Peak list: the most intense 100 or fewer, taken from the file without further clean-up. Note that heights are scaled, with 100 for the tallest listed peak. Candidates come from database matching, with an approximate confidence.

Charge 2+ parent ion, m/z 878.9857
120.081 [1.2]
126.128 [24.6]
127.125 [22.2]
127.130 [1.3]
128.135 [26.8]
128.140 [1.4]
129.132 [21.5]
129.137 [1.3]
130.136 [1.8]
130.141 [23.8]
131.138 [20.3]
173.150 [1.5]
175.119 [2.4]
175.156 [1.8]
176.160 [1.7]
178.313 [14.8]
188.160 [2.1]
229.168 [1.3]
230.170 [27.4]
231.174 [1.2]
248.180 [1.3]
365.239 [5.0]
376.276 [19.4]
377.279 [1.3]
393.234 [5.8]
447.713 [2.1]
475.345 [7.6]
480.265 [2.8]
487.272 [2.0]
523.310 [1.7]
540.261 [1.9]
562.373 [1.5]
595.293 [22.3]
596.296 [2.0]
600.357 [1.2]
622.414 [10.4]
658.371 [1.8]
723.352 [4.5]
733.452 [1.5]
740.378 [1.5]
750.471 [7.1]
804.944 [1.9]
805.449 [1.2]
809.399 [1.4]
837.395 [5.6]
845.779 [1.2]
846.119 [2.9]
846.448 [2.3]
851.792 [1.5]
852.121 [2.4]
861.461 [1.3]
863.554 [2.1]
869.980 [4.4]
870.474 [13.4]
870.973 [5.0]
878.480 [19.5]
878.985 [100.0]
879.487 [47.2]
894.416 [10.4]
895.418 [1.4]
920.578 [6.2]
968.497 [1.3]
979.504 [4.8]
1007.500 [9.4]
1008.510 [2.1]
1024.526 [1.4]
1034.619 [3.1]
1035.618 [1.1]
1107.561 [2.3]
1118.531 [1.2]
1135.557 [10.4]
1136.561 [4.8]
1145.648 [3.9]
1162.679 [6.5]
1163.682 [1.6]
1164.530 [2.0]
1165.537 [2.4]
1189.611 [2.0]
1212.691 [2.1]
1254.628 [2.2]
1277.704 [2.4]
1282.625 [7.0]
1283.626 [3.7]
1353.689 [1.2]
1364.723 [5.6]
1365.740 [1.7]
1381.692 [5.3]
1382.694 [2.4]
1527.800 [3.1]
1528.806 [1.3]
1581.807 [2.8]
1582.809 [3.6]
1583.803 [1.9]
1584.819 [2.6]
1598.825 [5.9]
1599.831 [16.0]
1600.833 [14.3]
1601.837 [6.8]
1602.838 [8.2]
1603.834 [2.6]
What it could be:
- (+229.16)-YSDQNGLQFVK(+229.16) (prob. 99%)
Mods: a TMT 6/10/11-plex tag on the N-terminus and a TMT 6/10/11-plex tag on K11; Chemical formula: C74[13C]8H127N17[15N]2O23; Error: +0.4 ppm; Measured neutral mass: 1755.957 Da
Peak assignments:
parent++: 878.985
parent++ isotope: 879.487
tag ion: 230.170
reporter: 128.135
reporter: 126.128
reporter: 130.141
b(3): 595.293
reporter: 127.125
reporter: 129.132
reporter: 131.138
y(1): 376.276
parent-NH3++: 870.474
b(8): 1135.557
b(6): 894.416
y(3): 622.414
b(7): 1007.500
y(2): 475.345
y(4): 750.471
b(9): 1282.625
y(8): 1162.679
y(6): 920.578
b(1): 393.234
b(5): 837.395
b(10): 1381.692
parent-NH3++ isotope: 870.973
a(1): 365.239
a(7): 979.504
b(8) isotope: 1136.561
b(4): 723.352
parent-H2O++: 869.980
y(8)-NH3: 1145.648
b(9) isotope: 1283.626
y(7): 1034.619
b(2): 480.265
y(9): 1277.704
b(10) isotope: 1382.694
a(8): 1107.561
a(9): 1254.628
b(7) isotope: 1008.510
y(5): 863.554
b(3) isotope: 596.296
reporter: 130.136
y(8) isotope: 1163.682
a(5): 809.399
b(6) isotope: 895.418
reporter: 128.140
reporter: 127.130
reporter: 129.137
y(1) isotope: 377.279
b(8)-NH3: 1118.531
tag ion isotope: 231.174
F immonium: 120.081
y(7) isotope: 1035.618

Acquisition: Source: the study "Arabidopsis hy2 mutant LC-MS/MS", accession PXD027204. Sample species: Arabidopsis thaliana. Recorded for this sample: strain: Col-4; material: seedlings; genotype: wild type; medium: half-strength Murashige and Skoog, 1% sucrose, agar; fraction: 5. The enzyme used for digestion was trypsin. MS2 spectra: HCD, acquired on Orbitrap Fusion Lumos.